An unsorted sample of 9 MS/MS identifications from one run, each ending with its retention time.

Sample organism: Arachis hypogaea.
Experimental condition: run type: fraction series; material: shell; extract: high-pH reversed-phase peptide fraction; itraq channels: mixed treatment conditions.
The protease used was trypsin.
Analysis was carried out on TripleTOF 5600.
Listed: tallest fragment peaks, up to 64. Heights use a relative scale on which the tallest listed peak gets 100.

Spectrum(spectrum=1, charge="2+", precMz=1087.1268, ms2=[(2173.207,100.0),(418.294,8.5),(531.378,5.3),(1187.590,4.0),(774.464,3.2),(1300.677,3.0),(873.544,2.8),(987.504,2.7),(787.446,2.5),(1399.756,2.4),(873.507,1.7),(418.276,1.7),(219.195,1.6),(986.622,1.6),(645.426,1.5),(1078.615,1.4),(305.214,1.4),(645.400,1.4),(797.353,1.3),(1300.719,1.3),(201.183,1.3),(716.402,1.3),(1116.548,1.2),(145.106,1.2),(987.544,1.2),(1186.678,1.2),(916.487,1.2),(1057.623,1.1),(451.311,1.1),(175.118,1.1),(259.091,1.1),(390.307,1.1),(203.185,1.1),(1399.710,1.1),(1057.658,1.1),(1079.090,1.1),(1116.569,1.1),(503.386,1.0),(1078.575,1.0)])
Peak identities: 175.12 y1, 716.40 y8, 787.45 y9, 916.49 y10, 987.50 y11, 1116.57 y12, 1187.59 y13, 1300.68 y14, 1399.76 y15, 418.29 b1, 531.38 b2, 645.43 b3, 774.46 b4, 873.54 b5, 986.62 b6, 1057.66 b7, 1186.68 b8, 390.31 a1, 503.39 a2, 1078.62 p-17^2+, 2173.21 p, 305.21 cleaved tag
Sequences that fit:
  [+304.2054]-LINEVLAEAEAGGSGIVAR - 99%
tR = 55.9 min

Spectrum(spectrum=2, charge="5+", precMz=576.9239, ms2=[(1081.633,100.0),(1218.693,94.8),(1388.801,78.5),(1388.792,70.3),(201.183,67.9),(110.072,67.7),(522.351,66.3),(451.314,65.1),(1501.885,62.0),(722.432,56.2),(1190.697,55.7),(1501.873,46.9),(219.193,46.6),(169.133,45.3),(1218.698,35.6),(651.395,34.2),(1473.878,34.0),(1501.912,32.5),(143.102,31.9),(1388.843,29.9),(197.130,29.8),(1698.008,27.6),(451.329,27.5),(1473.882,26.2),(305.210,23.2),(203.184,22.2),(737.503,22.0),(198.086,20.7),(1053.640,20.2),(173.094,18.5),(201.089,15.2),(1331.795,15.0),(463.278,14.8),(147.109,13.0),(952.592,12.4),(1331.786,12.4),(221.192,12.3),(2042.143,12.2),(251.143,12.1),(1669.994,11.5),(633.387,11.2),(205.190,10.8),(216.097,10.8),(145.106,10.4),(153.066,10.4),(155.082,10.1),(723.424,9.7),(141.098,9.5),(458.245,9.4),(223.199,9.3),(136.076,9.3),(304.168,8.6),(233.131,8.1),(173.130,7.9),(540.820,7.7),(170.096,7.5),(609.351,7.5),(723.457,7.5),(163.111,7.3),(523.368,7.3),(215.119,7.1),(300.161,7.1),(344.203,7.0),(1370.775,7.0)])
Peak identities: 451.31 y1, 522.35 y2, 651.40 y3, 722.43 y4, 737.50 b1, 952.59 b4, 1081.63 b5, 1218.70 b6, 1331.79 b7, 1388.80 b8, 1501.89 b9, 1698.01 b11, 633.39 y3-18, 1370.78 b8-18, 2042.14 b14-18, 1053.64 a5, 1190.70 a6, 1473.88 a9, 198.09 int(GGT-18), 216.10 int(GGT), 110.07 imm(H), 305.21 cleaved tag
Sequences that fit:
  [+304.2054]-K[+304.2054]GGTEHLGLPVFNTVAEAK[+304.2054] - 99%
tR = 23.5 min

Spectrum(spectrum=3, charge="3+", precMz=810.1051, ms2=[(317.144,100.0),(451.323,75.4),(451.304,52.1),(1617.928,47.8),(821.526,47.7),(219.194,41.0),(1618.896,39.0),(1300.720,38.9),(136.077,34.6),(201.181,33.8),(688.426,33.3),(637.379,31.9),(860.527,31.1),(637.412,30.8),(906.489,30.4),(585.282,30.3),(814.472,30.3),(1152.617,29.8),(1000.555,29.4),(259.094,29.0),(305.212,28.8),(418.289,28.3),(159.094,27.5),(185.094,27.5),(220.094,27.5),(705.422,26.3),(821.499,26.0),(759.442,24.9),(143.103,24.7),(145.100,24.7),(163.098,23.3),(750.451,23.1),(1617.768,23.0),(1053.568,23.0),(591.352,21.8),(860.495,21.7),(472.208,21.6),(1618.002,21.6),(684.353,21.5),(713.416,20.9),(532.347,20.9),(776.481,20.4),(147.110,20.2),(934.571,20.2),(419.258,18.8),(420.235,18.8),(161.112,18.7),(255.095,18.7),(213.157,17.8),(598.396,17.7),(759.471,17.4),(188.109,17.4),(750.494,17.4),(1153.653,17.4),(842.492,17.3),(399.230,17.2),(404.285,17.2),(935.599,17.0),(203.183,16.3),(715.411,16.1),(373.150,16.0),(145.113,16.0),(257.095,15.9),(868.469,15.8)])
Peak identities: 451.32 y1, 598.40 y2, 713.42 y3, 814.47 y4, 1000.56 y5, 419.26 b1, 532.35 b2, 688.43 b4, 759.47 b5, 860.53 b6, 399.23 y4-17^2+, 159.09 imm(W)
Sequences that fit:
  [+304.2054]-NIGVATPTLQEWTDFK[+304.2054] - 99%
tR = 40.1 min

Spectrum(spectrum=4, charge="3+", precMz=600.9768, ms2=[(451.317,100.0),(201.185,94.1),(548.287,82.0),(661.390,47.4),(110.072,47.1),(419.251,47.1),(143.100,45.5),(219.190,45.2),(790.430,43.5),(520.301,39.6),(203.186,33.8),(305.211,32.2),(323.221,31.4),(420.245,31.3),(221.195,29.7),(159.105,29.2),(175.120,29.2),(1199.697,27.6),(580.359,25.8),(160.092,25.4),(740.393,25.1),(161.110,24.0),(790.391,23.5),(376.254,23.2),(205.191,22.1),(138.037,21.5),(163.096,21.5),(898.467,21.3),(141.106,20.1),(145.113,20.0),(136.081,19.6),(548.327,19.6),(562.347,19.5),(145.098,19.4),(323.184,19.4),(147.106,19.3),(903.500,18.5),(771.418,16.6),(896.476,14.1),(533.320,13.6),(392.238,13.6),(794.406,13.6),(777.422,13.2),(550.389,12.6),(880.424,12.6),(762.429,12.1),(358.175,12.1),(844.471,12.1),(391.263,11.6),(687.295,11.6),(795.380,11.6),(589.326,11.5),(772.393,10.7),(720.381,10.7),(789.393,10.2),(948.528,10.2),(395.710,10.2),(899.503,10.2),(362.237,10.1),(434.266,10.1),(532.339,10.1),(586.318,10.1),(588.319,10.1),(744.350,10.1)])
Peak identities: 451.32 y1, 580.36 y2, 740.39 y3, 898.47 y5, 419.25 b1, 661.39 b3, 790.43 b4, 903.50 b5, 562.35 y2-18, 391.26 a1, 520.30 a2, 762.43 a4, 305.21 cleaved tag
Sequences that fit:
  [+304.2054]-NELELGTC[+57.0215]EK[+304.2054] - 98%
tR = 13.6 min

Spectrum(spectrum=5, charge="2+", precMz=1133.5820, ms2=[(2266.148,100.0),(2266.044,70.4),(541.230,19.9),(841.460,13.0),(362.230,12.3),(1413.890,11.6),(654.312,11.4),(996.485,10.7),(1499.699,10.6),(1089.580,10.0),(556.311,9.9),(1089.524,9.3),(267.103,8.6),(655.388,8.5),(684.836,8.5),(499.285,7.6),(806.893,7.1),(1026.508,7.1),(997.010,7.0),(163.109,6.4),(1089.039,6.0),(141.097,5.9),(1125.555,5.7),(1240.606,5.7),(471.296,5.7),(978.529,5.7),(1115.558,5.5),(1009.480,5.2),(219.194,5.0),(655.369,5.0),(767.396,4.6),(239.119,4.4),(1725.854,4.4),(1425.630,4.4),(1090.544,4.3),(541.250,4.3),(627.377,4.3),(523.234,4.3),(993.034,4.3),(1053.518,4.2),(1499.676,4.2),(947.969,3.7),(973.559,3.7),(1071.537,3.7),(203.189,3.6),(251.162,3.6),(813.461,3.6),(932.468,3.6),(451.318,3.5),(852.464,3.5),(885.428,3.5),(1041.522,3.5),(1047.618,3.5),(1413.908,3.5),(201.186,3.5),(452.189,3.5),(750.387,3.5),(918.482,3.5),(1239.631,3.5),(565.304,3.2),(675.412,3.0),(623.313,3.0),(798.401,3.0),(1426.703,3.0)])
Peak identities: 541.23 y6, 654.31 y7, 767.40 y8, 1026.51 y10, 1425.63 y13, 362.23 b1, 499.29 b2, 556.31 b3, 655.39 b4, 841.46 b5, 978.53 b6, 1240.61 b8, 684.84 b9^2+, 1499.70 b10, 806.89 b11^2+, 1725.85 b12, 996.49 b14^2+, 1053.52 b16^2+, 1089.04 b17^2+, 523.23 y6-18, 1009.48 y10-17, 798.40 b11-17^2+, 471.30 a2, 627.38 a4, 813.46 a5
Sequences that fit:
  [+304.2054]-GHGVWHFDQMLLHEGGAA - 99%
tR = 27.7 min

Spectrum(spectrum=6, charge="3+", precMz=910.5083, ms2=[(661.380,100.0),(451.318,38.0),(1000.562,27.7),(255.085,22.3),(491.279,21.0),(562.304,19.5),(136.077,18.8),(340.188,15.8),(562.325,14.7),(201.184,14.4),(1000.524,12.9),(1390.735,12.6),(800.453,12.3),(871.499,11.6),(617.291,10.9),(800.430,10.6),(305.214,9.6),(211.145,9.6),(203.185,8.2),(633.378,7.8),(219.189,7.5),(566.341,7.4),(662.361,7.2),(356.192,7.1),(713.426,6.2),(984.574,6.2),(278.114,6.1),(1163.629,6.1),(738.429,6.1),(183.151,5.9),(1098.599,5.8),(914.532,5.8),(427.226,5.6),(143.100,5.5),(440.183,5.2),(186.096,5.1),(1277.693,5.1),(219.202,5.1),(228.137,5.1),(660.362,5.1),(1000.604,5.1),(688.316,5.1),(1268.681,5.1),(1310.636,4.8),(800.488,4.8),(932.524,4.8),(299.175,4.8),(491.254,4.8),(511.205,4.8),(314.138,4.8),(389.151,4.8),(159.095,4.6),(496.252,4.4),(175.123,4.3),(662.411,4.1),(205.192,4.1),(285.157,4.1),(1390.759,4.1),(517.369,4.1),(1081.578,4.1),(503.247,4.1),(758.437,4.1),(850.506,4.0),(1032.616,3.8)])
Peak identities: 451.32 y1, 566.34 y2, 713.43 y3, 800.45 y4, 984.57 y6, 1098.60 y7, 491.28 b2, 562.30 b3, 661.38 b4, 758.44 b5, 1000.56 b7, 1163.63 b8, 1277.69 b9, 1390.76 b10, 1081.58 y7-17, 183.15 int(PL-28), 211.15 int(PL), 228.14 int(NL), 278.11 int(YN), 285.16 int(GLN), 299.18 int(NLA), 340.19 int(PLE), 356.19 int(NLAG), 617.29 int(PLEYN), 136.08 imm(Y), 305.21 cleaved tag
Sequences that fit:
  [+304.2054]-GEAVPLEYNLAGLNAISFDK[+304.2054] - 99%
tR = 47.7 min

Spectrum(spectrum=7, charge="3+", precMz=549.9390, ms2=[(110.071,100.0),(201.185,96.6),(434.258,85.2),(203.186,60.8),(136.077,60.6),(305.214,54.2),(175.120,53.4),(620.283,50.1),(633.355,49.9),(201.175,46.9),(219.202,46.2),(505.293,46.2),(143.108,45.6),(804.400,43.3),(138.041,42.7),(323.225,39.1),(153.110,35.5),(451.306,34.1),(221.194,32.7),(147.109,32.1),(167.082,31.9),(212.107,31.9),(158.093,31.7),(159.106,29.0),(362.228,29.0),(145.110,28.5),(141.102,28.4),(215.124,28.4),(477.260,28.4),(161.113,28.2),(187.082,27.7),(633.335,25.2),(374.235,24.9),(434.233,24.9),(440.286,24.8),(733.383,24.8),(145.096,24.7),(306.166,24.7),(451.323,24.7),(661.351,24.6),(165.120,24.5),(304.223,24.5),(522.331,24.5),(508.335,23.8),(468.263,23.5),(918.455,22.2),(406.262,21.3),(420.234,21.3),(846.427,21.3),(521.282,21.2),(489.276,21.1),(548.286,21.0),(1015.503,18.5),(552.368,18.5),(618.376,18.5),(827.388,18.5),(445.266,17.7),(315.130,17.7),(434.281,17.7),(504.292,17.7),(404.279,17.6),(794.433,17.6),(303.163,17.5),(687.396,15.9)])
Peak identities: 175.12 y1, 620.28 y5, 804.40 y7, 918.46 y8, 1015.50 y9, 434.26 b1, 505.29 b2, 633.36 b3, 158.09 y1-17, 406.26 a1, 315.13 int(ANE), 305.21 cleaved tag
Sequences that fit:
  [+304.2054]-EAQPNAIANEMR - 99%
tR = 12.8 min

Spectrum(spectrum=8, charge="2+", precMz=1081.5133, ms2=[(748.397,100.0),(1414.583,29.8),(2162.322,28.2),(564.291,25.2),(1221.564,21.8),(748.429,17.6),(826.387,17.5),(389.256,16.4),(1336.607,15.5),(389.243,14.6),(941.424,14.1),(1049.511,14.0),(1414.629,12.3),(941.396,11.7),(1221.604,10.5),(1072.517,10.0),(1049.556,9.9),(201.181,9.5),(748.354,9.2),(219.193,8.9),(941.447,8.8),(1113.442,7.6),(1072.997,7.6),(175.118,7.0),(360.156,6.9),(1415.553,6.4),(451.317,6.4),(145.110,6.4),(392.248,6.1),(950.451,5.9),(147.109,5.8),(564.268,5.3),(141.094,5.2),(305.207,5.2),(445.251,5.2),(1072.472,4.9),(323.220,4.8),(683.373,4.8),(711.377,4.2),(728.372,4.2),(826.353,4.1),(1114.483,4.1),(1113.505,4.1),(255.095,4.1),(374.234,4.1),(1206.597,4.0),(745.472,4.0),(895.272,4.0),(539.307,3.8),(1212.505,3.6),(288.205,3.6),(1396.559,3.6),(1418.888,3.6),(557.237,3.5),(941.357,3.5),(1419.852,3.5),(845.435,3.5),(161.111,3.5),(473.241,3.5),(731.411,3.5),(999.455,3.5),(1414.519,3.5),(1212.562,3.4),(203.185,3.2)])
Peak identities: 175.12 y1, 389.26 y3, 748.40 y6, 950.45 y8, 1049.51 y9, 1221.56 y11, 1336.61 y12, 392.25 b1, 564.29 b3, 826.39 b5, 941.42 b6, 1113.44 b8, 1414.58 b11, 1396.56 b11-18, 1072.47 p-18^2+, 1073.00 p-17^2+, 360.16 int(DPF), 473.24 int(PFDI)
Sequences that fit:
  [+304.2054]-SGDFDDGDVSDPFDITR - 99%
tR = 32.6 min

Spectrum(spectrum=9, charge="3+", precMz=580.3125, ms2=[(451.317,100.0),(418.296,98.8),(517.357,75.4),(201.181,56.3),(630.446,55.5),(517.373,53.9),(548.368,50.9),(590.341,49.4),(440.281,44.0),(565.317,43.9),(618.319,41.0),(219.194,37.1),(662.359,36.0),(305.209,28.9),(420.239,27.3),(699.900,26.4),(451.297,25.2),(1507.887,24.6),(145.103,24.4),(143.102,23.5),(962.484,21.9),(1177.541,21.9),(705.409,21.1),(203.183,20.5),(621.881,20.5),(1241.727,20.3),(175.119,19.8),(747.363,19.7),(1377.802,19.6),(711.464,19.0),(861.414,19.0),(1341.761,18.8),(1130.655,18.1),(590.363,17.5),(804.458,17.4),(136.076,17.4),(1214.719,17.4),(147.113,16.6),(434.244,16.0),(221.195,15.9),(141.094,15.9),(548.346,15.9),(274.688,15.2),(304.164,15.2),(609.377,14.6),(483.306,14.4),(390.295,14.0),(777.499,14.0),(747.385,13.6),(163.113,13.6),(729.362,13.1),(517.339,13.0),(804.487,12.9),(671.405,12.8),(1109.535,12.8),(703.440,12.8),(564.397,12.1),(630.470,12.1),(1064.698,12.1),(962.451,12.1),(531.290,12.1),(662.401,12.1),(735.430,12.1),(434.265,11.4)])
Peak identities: 175.12 y1, 304.16 y2, 531.29 y4, 618.32 y5, 747.36 y6, 861.41 y7, 962.45 y8, 1109.54 y9, 418.30 b1, 517.37 b2, 630.45 b3, 729.36 y6-18, 390.30 a1
Sequences that fit:
  [+304.2054]-LVIFTNESNIER - 99%
tR = 32.6 min